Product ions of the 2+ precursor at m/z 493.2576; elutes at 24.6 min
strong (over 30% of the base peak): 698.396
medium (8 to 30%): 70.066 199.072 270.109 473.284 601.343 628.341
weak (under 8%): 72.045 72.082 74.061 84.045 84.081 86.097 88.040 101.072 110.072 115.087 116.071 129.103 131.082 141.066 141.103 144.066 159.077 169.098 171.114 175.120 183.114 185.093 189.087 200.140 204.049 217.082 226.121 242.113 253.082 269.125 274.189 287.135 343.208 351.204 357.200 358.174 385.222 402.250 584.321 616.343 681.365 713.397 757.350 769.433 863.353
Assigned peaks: 698.396 -> y6, 199.072 -> b2-H2O, 70.066 -> Imm-P, 473.284 -> y4, 601.343 -> y5, 270.109 -> b3-H2O, 769.433 -> y7, 681.365 -> y6-NH3, 189.087 -> a2, 175.120 -> y1, 217.082 -> b2, 101.072 -> Imm-Q, 226.121 -> int. PQ, 74.061 -> Imm-T, 402.250 -> y3, 385.222 -> y7++, 84.045 -> Imm-Q-NH3, 72.082 -> Imm-V, 141.103 -> int. AP-CO, 169.098 -> int. AP, 88.040 -> a1, 584.321 -> y5-NH3, 274.189 -> y2
Peptide call: DTAPQAQVR
ID confidence: confident
Modifications: none
Calculated mass: 984.4989 Da
Cleavages seen: 7 of 8
Taxon: Homo sapiens
Observed mass: 984.501 Da

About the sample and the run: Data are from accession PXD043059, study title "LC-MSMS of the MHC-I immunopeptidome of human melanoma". The origin of the sample is Homo sapiens. Recorded for this sample: extract: MHC class I immunoprecipitated peptides. The workflow contained no protease digestion step. Measurements were performed with orbitrap as the instrument.